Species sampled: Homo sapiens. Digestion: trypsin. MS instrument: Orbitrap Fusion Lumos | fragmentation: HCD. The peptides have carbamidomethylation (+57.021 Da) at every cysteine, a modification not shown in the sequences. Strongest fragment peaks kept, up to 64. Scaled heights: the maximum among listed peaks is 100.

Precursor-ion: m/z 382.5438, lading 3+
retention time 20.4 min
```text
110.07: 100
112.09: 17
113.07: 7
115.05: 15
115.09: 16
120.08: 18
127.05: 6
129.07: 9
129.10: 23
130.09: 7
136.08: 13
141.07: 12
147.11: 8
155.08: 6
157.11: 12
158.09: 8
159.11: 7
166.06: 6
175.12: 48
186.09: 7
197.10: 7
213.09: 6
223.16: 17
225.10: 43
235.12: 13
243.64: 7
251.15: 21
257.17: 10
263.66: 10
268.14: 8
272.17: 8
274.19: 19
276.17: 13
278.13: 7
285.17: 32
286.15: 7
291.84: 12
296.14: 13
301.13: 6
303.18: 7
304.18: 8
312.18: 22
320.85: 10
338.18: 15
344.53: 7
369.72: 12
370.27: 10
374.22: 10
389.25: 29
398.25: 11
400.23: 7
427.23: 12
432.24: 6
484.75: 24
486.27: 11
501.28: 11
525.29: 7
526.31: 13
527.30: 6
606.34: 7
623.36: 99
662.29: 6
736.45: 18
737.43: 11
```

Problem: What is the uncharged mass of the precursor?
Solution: 1144.610 Da, from (m/z − 1.00728) × 3.

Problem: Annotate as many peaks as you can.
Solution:
y_1	175.12
y_2	276.17
y_3	389.25
y_4	526.31
y_4^2	263.66
y_5	623.36
y_5^2	312.18
y_6	736.45
y_8^3	320.85
y_9^3	344.53
b_2	115.05
b_3	186.09
y_1-H2O	157.11
y_5-NH3	606.34
y_5-H2O^2	303.18
a_3	158.09
int GA	129.07
int SH-CO	197.10
int HL-CO	223.16
int SH	225.10
int PH	235.12
int HL	251.15
int ASH-H2O	278.13
int ASH	296.14
int SHL	338.18
immonium H	110.07
immonium R-NH3	112.09

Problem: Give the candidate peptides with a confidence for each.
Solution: GGASHLPHLTR
ID confidence: 99%
Could also be: n/a